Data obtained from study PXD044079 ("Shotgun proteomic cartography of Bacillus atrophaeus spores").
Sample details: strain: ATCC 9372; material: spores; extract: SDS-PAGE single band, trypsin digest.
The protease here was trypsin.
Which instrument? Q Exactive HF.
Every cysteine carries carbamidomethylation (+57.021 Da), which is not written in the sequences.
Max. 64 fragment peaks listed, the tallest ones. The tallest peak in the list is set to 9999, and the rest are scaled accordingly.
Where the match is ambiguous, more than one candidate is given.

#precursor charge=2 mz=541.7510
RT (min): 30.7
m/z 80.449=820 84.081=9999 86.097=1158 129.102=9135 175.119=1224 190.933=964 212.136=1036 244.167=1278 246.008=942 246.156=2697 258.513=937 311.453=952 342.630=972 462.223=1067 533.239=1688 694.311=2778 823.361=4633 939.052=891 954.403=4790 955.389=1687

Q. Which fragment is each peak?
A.
ion	m/z
y(1)	175.119
y(2)	246.156
y(6)	694.311
y(7)	823.361
y(8)	954.403
parent-NH3++	533.239
immonium K-NH3	84.081

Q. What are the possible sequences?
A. KMEGFDEAR (99%)

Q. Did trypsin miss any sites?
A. The peptide has 1, after K1.

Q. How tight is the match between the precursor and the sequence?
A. Taking 541.7504 as the calculated m/z, the error equals +1.1 ppm.

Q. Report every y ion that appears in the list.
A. y1, y2, y6, y7 and y8.